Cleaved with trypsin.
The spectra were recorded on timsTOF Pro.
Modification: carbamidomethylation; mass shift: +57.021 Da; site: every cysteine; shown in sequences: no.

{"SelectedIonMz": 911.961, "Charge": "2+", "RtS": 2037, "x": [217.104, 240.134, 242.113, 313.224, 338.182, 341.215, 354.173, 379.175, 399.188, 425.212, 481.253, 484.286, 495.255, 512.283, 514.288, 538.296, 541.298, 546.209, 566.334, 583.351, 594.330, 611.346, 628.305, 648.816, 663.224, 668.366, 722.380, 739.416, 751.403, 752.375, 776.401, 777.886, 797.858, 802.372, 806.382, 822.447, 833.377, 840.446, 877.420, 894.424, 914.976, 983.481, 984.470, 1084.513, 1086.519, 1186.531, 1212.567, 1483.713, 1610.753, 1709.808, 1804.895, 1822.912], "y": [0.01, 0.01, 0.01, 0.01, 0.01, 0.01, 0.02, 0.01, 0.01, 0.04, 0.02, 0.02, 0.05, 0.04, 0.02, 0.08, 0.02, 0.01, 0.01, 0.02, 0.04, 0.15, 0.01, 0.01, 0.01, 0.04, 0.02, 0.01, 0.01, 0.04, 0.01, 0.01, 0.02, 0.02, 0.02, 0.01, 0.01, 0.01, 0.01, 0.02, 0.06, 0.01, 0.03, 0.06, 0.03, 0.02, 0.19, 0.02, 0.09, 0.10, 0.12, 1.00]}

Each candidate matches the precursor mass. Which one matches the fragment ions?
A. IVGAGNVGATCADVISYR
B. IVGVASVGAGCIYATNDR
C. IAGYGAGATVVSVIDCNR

Selected: A, IVGAGNVGATCADVISYR. b and y ions matched to peaks: 15 for A, 3 for B and 1 for C.

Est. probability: 99%
Assigned peaks: a4 313.224, y2 338.182, b4 341.215, y3 425.212, a6 484.286, b6-NH3 495.255, b6 512.283, y4 538.296, a7 583.351, b7-NH3 594.330, b7 611.346, b8 668.366, b9-NH3 722.380, b9 739.416, b10-H2O 822.447, b10 840.446, y8 983.481, y9 1084.513, b13 1186.531, y11 1212.567, y16 1610.753, y17 1709.808, precursor 1822.912